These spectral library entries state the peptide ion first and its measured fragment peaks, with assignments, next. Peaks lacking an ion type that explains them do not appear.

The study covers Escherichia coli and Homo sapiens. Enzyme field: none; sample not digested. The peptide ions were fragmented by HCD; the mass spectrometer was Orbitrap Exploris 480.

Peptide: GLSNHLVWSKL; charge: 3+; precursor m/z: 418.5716
-----
110.07; 13.2 "Imm-H"
132.10; 5.0 "y1"
143.12; 100.0 "a2"
159.09; 6.6 "Imm-W"
171.11; 14.5 "b2"
198.12; 4.4 "int(SK-18)"
202.08; 2.7 "int(SN)"
216.13; 20.2 "int(SK)"
243.17; 3.1 "y2-17"
251.15; 4.2 "int(HL)"
260.20; 13.9 "y2"
321.13; 8.1 "int(SNH-18)"
339.14; 22.3 "int(SNH)"
347.23; 10.7 "y3"
402.22; 4.1 "int(WSK)"
441.76; 8.3 "y7^2"
452.23; 18.8 "int(LSNH)"
533.31; 15.9 "y4"
533.79; 6.2 "y9-17^2"
534.29; 7.0 "y9-17^2 isotope"
542.30; 16.6 "y9^2"
622.33; 2.6 "b6"
632.38; 10.8 "y5"
745.46; 7.2 "y6"
882.52; 3.7 "y7"
-----
Reliability: 99%